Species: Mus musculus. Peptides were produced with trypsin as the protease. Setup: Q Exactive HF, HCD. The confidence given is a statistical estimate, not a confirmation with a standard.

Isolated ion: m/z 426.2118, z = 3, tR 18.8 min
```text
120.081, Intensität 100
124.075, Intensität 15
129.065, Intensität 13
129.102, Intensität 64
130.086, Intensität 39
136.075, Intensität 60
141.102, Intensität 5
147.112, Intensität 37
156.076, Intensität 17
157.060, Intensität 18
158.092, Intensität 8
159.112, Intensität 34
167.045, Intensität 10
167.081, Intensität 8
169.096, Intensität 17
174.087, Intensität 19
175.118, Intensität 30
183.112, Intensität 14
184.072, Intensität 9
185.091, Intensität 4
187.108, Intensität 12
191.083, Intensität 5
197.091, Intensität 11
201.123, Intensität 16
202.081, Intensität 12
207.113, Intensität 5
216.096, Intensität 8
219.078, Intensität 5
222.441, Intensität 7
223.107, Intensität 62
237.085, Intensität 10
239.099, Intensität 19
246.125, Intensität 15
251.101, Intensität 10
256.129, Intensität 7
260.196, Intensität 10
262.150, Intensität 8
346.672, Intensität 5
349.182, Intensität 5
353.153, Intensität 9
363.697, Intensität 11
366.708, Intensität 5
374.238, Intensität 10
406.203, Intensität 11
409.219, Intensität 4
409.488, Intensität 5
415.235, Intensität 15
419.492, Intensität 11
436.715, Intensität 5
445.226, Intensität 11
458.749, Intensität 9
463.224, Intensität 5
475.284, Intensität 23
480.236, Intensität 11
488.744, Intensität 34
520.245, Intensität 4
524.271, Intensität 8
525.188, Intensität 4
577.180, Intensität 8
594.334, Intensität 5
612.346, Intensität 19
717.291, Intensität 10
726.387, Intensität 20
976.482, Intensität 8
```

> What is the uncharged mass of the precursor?
That works out to 1275.614 Da: (m/z − 1.00728) × 3.

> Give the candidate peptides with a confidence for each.
NSVSYNHTNIK
Confidence in the match: very high, 99%
Next best: none found

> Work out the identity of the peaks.
129.102 [y1-18], 130.086 [y1-17], 136.075 [immonium Y], 147.112 [y1], 174.087 [a2], 184.072 [b2-18], 202.081 [b2], 260.196 [y2], 353.153 [internal-NHT], 363.697 [y6^2], 374.238 [y3], 436.715 [y7-17^2], 445.226 [y7^2], 475.284 [y4], 480.236 [y8-17^2], 488.744 [y8^2], 594.334 [y5-18], 612.346 [y5], 726.387 [y6], 976.482 [y8]

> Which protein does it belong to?
BCLAF1 and THRAP3 family member 3 (Bclaf3, A2AG58), residues 366 to 376.

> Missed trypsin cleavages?
Missed cleavages: none.